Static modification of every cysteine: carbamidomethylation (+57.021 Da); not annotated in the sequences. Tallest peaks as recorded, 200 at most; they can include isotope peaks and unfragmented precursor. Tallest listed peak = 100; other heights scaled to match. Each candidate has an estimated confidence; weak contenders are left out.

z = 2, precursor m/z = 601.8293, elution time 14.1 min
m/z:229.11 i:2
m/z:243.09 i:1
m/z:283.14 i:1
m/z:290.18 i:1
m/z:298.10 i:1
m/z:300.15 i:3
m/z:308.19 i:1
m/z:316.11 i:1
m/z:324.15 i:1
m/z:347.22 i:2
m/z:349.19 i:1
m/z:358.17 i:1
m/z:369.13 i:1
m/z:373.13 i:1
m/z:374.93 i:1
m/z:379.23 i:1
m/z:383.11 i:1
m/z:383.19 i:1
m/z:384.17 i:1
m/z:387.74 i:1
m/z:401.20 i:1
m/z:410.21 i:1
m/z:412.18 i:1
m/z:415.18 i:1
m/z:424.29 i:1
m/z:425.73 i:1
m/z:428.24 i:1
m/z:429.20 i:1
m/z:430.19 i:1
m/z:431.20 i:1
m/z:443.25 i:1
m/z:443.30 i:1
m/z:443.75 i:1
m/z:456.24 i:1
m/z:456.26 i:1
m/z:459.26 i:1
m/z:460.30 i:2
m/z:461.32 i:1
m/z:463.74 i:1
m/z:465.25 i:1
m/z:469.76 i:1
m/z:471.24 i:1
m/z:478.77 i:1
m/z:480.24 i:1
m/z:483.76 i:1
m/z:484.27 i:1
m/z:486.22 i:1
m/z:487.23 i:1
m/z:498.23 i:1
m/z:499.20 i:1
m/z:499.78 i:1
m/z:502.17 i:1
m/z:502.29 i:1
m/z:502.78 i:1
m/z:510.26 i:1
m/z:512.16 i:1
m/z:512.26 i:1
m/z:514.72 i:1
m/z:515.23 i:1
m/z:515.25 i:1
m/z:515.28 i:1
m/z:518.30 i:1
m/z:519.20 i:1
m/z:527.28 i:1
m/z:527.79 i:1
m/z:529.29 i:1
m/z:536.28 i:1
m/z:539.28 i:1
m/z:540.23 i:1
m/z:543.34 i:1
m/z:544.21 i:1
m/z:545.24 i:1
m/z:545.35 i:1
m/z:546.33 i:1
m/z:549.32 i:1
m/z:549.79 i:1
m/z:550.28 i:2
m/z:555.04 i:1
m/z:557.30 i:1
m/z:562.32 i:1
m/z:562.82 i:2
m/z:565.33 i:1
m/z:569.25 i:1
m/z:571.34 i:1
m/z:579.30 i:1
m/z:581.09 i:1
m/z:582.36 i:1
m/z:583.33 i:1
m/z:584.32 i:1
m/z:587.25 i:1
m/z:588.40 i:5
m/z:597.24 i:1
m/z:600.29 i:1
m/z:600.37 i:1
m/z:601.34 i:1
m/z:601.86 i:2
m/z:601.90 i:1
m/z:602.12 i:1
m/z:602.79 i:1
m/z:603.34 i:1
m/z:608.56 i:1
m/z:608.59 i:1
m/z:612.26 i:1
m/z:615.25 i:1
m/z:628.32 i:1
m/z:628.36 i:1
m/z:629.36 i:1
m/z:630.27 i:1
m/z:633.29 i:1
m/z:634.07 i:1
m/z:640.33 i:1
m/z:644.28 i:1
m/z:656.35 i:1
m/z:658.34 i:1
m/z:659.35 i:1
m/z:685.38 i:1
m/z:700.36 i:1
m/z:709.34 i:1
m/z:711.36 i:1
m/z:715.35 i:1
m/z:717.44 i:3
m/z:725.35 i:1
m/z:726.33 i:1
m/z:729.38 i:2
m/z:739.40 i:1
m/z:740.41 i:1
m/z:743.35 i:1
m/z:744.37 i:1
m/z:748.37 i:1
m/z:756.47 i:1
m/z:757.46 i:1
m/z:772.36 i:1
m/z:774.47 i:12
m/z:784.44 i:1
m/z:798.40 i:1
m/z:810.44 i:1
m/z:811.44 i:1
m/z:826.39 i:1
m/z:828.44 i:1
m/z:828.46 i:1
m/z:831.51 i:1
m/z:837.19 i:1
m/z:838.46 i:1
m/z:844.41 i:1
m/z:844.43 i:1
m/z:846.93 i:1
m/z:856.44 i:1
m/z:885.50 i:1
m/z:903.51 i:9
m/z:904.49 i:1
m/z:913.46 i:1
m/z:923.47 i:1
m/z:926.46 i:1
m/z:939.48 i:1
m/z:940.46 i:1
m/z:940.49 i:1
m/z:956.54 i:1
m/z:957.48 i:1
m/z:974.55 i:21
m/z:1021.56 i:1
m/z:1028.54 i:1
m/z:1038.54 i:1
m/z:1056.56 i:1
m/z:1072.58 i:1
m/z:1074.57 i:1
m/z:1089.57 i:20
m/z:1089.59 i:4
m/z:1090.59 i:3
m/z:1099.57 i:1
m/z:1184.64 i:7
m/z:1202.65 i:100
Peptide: LDAEGEKLTVK
How sure: confident
Elemental formula: C52H91N13O19
Bond coverage: 10 of 10
Neutral mass: 1201.644 Da
Annotation: 300.15 (b3), 316.11 (int(DAE)), 347.22 (y3), 373.13 (int(DAEG)), 379.23 (y7-NH3²⁺), 387.74 (y7²⁺), 428.24 (int(GEKL)), 429.20 (b4), 443.25 (y8-H2O²⁺), 443.75 (y8-H2O²⁺+i), 460.30 (y4), 478.77 (y9-H2O²⁺), 486.22 (b5), 536.28 (y10-H2O²⁺), 588.40 (y5), 597.24 (b6-H2O), 615.25 (b6), 717.44 (y6), 725.35 (b7-H2O), 726.33 (b7-NH3), 743.35 (b7), 756.47 (y7-H2O), 774.47 (y7), 828.44 (a8), 856.44 (b8), 885.50 (y8-H2O), 903.51 (y8), 939.48 (b9-H2O), 940.46 (b9-NH3), 956.54 (y9-H2O), 957.48 (b9), 974.55 (y9), 1038.54 (b10-H2O), 1056.56 (b10), 1089.59 (y10), 1090.59 (y10+i), 1202.65 (precursor)

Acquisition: Proteolytic enzyme: trypsin.